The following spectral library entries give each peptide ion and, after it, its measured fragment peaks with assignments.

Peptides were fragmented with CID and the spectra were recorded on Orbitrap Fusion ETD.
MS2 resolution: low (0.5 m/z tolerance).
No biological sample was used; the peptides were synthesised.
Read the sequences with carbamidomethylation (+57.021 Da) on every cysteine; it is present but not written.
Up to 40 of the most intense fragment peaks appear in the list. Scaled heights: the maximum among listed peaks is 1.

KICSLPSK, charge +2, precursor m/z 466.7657
138.1=0.072, 147.1=0.040 [y_1], 197.2=0.041
202.1=0.045, 219.1=0.086, 221.1=0.063
234.2=0.040 [y_2], 242.3=0.043 [b_2], 313.2=0.063 [y_3-18]
331.2=0.245 [y_3], 332.2=0.064, 357.5=0.083
402.4=0.060, 411.3=0.058, 435.4=0.057
444.5=0.057, 445.5=0.055, 449.1=0.110
450.0=0.093, 451.6=0.042, 455.6=0.045
458.2=1.000 [precursor-18^2+], 458.9=0.672, 461.4=0.065
531.3=0.082 [y_5], 585.3=0.040 [b_5-17], 602.4=0.168 [b_5]
603.4=0.066 [b_5 13C], 691.4=0.407 [y_6], 692.4=0.195 [y_6 13C]
693.4=0.060, 712.4=0.219, 713.4=0.291
714.4=0.437, 715.4=0.111, 786.5=0.119 [b_7]
787.5=0.057, 804.5=0.398 [y_7], 805.5=0.217 [y_7 13C]
806.5=0.072
Match confidence: 0.99